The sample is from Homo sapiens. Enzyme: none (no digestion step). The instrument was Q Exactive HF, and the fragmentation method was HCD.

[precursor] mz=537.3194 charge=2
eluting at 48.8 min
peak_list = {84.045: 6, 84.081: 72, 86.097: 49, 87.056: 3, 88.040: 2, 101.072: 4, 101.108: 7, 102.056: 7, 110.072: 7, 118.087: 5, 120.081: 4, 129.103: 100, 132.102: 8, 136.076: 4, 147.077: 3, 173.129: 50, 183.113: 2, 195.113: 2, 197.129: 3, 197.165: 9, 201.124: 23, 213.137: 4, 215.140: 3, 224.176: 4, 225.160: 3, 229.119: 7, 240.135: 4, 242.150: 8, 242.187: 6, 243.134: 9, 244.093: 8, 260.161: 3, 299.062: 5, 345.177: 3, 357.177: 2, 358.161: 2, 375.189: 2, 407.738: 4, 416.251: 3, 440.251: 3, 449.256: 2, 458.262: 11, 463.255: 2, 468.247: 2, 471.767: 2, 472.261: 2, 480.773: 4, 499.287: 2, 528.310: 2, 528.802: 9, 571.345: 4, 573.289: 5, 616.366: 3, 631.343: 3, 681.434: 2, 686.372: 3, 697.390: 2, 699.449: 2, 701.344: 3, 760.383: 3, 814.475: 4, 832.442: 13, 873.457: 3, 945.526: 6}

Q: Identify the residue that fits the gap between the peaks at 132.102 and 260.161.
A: Here the gap is 128.059, a match for glutamine (Q) with its residue mass of 128.059.

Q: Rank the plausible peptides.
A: KLSEKIDQL, 90%

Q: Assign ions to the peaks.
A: 84.05: immonium E-H2O; 84.08: immonium K-NH3; 86.10: immonium L/I; 88.04: immonium D; 101.07: immonium Q; 101.11: a1+; 102.06: immonium E; 132.10: y1+; 224.18: b2-H2O+; 225.16: b2-NH3+; 242.15: y2-H2O+; 242.19: b2+; 243.13: y2-NH3+; 260.16: y2+; 345.18: int SEK; 357.18: y3-H2O+; 358.16: y3-NH3+; 375.19: y3+; 407.74: b7++; 440.25: b4-H2O+; 458.26: b4+; 463.26: b8-NH3++; 471.77: b8++; 528.31: precursor-H2O++; 528.80: precursor-NH3++; 616.37: y5+; 681.43: b6-H2O+; 814.48: b7+; 832.44: y7+; 945.53: y8+